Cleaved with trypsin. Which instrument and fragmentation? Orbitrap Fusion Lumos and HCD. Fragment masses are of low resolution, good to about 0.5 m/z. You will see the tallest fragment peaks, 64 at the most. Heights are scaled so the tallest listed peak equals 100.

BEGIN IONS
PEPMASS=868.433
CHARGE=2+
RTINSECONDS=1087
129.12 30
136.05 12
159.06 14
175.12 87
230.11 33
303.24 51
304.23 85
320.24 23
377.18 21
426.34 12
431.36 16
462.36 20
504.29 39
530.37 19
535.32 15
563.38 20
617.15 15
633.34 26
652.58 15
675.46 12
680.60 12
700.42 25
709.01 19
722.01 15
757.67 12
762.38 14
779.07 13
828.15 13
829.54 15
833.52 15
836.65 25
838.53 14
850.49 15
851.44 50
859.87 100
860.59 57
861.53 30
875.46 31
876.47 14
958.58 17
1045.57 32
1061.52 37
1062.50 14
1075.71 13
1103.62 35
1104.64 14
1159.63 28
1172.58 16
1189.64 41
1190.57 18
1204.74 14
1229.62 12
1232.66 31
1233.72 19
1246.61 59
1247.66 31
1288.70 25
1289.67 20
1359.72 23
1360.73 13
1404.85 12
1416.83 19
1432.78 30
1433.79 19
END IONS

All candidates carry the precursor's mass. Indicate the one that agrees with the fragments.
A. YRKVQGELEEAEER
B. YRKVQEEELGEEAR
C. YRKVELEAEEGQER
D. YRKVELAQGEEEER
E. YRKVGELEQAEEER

A, which is YRKVQGELEEAEER. Number of matched b and y ions: 20 for A, 12 for B, 11 for C, 13 for D and 11 for E.

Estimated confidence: 99%
Identified fragments: p-H2O++ = 859.87, y1 = 175.12, y2 = 304.23, b2-NH3 = 303.24, y10 = 1189.64, y4 = 504.29, y9 = 1061.52, b9 = 1103.62, y7 = 875.46, b10 = 1232.66, b12 = 1432.78, b7 = 861.53, y5 = 633.34, y11 = 1288.70, b2 = 320.24, y11 M+1 = 1289.67, b12 M+1 = 1433.79, y12 = 1416.83, b4-NH3 = 530.37, y12++ = 709.01, b10 M+1 = 1233.72, y10 M+1 = 1190.57, b3-NH3 or b7++ = 431.36, y10-NH3 = 1172.58, b11++ = 652.58, a7 = 833.52, y9 M+1 = 1062.50, y6 = 762.38, b9 M+1 = 1104.64, y7 M+1 = 876.47, b5 = 675.46